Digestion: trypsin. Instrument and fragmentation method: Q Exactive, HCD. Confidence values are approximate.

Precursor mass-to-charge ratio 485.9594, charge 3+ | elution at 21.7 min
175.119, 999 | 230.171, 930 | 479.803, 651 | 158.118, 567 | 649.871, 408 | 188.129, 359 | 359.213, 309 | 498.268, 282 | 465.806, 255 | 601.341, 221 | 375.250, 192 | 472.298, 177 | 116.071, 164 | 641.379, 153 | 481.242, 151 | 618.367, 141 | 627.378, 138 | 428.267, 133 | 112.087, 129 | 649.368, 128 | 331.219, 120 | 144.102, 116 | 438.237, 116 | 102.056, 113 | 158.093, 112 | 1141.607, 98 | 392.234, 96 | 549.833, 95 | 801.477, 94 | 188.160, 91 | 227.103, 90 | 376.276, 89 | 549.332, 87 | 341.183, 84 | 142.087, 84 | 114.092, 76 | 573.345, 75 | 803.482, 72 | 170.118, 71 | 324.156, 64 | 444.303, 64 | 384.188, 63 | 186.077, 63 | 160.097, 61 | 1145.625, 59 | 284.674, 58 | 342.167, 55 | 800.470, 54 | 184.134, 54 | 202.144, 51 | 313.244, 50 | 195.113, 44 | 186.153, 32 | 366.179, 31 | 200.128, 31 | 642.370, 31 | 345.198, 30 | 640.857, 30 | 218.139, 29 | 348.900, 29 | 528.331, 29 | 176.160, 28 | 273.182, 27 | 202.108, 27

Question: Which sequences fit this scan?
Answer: [TMT6plex]-EIEK[TMT6plex]PPER (prob. 99%)

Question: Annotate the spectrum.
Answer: y1 at 175.119, whole tag at 230.171, b4^2 at 479.803, b1 at 359.213, y4 at 498.268, b3 at 601.341, b2 at 472.298, b7^2 at 641.379, y4-NH3 at 481.242, y5^2 at 428.267, R-NH3 immonium at 112.087, a1 at 331.219, E immonium at 102.056, y1-NH3 at 158.093, y7^2 isotope at 549.833, y7^2 at 549.332, a3 at 573.345, internal PPE at 324.156, a2 at 444.303, y3-NH3 at 384.188, b5^2 at 528.331

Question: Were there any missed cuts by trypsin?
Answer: No site was missed.